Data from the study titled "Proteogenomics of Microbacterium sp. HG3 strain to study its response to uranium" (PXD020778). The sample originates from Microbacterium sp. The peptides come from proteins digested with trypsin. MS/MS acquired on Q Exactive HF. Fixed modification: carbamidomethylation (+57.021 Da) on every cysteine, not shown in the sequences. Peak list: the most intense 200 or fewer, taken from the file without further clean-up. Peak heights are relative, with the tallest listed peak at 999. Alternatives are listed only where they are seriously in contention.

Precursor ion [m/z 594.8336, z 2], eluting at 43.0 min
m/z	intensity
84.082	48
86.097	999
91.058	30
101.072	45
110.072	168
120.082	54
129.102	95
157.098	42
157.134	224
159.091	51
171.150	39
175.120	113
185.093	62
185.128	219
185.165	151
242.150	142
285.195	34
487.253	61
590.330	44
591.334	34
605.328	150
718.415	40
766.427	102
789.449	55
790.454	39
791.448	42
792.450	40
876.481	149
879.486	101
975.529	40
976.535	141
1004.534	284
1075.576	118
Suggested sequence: IAGASALTLSER, probability 99%
Elemental formula: C50H89N15O18; Calculated monoisotopic mass: 1187.6510 Da; Mass error: +1.4 ppm; Intensity explained: 66%; Bonds covered: 8 of 11; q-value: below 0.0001; Measured neutral mass: 1187.653 Da
Fragment annotation:
* 86.10 = imm(L/I)
* 157.13 = a2+
* 175.12 = y1+
* 185.13 = b2+
* 242.15 = b3+
* 487.25 = y4-NH3+
* 605.33 = y5+
* 718.42 = y6+
* 789.45 = y7+
* 790.45 = y7+ M+1
* 876.48 = y8+
* 1004.53 = y10+
* 1075.58 = y11+